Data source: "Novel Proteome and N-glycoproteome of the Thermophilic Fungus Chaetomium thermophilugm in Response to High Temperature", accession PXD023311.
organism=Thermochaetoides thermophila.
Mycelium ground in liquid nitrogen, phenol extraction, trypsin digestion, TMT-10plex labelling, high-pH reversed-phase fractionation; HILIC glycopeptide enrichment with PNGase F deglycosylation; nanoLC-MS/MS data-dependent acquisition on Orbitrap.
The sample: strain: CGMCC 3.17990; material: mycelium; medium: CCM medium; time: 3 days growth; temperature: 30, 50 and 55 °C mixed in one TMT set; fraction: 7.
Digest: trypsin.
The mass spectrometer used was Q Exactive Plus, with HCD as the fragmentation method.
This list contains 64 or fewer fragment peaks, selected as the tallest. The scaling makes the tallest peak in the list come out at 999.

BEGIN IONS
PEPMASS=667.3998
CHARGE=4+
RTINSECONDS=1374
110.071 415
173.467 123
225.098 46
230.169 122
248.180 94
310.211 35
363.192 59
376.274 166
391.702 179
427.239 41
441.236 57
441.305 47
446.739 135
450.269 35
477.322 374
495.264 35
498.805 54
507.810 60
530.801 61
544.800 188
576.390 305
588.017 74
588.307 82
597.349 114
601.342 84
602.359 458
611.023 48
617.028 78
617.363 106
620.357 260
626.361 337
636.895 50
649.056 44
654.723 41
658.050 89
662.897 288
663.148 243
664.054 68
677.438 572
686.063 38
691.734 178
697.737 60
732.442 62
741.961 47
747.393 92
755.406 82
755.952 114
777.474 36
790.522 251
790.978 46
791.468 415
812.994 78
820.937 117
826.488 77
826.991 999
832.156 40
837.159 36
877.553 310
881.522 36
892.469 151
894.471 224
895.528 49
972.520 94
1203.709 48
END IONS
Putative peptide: [TMT6plex]-TWTEVK[TMT6plex]PPLAAHSLTVTK[TMT6plex] 0.99
Formula: C115[13C]12H207N26[15N]3O32
Monoisotopic mass: 2665.5776 Da
Error: -2.8 ppm
Bond coverage: 11 of 17
Protein: Elongator complex protein 2 (CTHT_0062040, G0SE12)
Residues: 640-657
Organism: Chaetomium thermophilum
Stretches of unproven order: T1-E4, V5-K6, P7-L9
Matched peaks: 376.274 y(1), 477.322 y(2), 576.390 y(3), 677.438 y(4), 790.522 y(5), 877.553 y(6), 507.810 y(7)^2, 732.442 y(12)^2, 747.393 b(4), 1203.709 b(6), 602.359 b(6)^2, 755.952 b(9)^2, 791.468 b(10)^2, 826.991 b(11)^2, 895.528 b(12)^2, 597.349 b(12)^3, 626.361 b(13)^3, 664.054 b(14)^3, 697.737 b(15)^3, 498.805 y(7)-H2O^2, 662.897 precursor-H2O^4, 663.148 precursor-NH3^4, 225.098 int HS, 450.269 int PPLAA, 110.071 Imm-H, 230.169 intact tag